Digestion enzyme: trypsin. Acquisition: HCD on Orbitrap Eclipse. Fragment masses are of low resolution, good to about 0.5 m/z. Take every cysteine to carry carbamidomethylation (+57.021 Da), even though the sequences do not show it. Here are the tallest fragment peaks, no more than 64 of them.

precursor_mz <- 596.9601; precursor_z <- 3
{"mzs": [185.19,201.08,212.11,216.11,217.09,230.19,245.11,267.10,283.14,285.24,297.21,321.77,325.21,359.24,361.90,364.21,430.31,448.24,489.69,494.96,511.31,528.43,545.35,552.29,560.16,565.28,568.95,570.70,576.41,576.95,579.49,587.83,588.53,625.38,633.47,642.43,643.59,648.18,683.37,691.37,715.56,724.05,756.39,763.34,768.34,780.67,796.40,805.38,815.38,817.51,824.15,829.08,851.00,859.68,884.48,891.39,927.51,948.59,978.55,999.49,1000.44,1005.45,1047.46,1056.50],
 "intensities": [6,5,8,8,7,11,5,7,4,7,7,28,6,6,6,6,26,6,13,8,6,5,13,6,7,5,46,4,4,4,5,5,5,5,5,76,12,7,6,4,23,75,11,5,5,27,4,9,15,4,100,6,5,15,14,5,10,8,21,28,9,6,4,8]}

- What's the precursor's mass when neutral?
  It comes to 1787.858 Da, via (m/z − 1.00728) × 3.

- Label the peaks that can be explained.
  {"359.24": "y3+ +ALR", "430.31": "y4+ +A", "545.35": "y5+ +D", "642.43": "y6+ +P", "321.77": "y6++", "756.39": "y7+ +N", "884.48": "y8+ +Q", "999.49": "y9+ +D", "568.95": "y10++ +H", "724.05": "y12++ +YF", "780.67": "y13++ +I", "824.15": "y14++ +S", "859.68": "y15++ +A", "230.19": "b3+ +AAS", "212.11": "b3-H2O+", "325.21": "b4-H2O+", "815.38": "y14-NH3++ or y14-H2O++", "643.59": "y6+ iso1", "1000.44": "y9+ iso1"}

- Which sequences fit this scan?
  AASIYFHDQNPDAALR (confident)